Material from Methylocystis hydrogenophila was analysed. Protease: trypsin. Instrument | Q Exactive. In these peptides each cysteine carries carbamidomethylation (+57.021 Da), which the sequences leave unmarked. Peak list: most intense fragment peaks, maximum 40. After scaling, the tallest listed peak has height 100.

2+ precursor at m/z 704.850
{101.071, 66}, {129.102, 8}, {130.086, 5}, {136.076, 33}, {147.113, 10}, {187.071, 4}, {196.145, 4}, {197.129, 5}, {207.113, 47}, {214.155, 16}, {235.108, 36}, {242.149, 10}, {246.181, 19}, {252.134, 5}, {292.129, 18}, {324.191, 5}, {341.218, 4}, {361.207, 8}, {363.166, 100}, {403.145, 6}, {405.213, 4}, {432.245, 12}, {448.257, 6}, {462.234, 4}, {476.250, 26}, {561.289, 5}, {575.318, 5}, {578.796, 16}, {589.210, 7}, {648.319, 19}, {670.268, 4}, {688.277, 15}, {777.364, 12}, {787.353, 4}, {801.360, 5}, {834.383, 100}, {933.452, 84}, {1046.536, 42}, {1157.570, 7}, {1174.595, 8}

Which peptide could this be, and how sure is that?
AYQIVGESEADVK
Estimated probability: 99%

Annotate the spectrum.
y1 = 147.113 | y2 = 246.181 | y3 = 361.207 | y4 = 432.245 | y5 = 561.289 | y6 = 648.319 | y7 = 777.364 | y8 = 834.383 | y9 = 933.452 | y10 = 1046.536 | y11 = 1174.595 | b2 = 235.108 | b3 = 363.166 | b4 = 476.250 | b5 = 575.318 | y1-H2O = 129.102 | y1-NH3 = 130.086 | y11-NH3 = 1157.570 | y11-H2O++ = 578.796 | a2 = 207.113 | a4 = 448.257 | int. GE = 187.071 | int. QI-CO = 214.155 | int. QI = 242.149 | int. YQ = 292.129 | int. QIV = 341.218 | int. GESE = 403.145 | int. YQI = 405.213 | imm Q = 101.071 | imm Y = 136.076

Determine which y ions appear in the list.
y1, y2, y3, y4, y5, y6, y7, y8, y9, y10 and y11.

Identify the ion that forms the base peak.
That's y8 at m/z 834.383, in other words the last 8 residues (GESEADVK), charge 1+.

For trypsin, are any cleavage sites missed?
No missed sites.